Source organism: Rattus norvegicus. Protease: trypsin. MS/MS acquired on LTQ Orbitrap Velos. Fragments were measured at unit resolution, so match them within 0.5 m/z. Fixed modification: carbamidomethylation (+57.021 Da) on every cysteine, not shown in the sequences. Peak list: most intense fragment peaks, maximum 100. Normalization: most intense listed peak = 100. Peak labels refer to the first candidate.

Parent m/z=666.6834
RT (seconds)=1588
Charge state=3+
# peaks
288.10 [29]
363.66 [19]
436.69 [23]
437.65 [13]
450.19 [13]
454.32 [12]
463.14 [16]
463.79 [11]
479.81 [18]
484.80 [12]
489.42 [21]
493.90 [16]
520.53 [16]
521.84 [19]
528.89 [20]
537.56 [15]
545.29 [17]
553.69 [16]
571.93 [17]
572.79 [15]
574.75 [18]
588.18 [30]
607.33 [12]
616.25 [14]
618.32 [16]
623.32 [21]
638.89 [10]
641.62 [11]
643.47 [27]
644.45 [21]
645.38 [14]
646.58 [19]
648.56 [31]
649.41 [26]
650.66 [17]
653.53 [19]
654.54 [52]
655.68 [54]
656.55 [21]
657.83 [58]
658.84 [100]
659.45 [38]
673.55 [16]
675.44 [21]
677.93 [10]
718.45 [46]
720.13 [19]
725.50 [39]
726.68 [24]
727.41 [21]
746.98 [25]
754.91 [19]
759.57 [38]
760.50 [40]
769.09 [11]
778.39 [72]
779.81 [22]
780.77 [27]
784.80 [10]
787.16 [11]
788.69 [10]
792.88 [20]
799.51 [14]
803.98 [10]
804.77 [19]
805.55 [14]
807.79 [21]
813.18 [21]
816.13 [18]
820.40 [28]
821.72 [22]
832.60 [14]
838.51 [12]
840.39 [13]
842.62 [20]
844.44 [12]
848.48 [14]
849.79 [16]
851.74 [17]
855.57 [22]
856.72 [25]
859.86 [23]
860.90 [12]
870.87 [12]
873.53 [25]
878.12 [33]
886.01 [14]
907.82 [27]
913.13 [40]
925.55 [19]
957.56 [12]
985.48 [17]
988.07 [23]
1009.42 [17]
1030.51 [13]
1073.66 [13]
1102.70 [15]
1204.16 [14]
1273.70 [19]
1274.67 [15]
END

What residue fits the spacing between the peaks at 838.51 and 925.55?
A residue mass of 87.03, that of serine (S), matches the observed gap of 87.04.

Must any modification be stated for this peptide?
No reportable modification.

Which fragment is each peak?
y2 288.10; b9++ 493.90; b10++ 537.56; y5 588.18; y6 725.50; y6 iso1 726.68; b15++ or y7-H2O 820.40; y7 838.51; b8 873.53; y8 925.55; b10 1073.66; b12 1273.70; b12 iso1 1274.67

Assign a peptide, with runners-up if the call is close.
RIDLSSNSISSIHNDALR, confident

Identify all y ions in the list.
y2, y5, y6, y7 and y8.

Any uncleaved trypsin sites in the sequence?
1; cleavage was missed after R1.

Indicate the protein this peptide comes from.
Opticin (Optc, A0A096MK02), residues 253 to 270.

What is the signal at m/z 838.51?
The ion at m/z 838.51 is y7, corresponding to the last 7 residues (IHNDALR), charge 1+.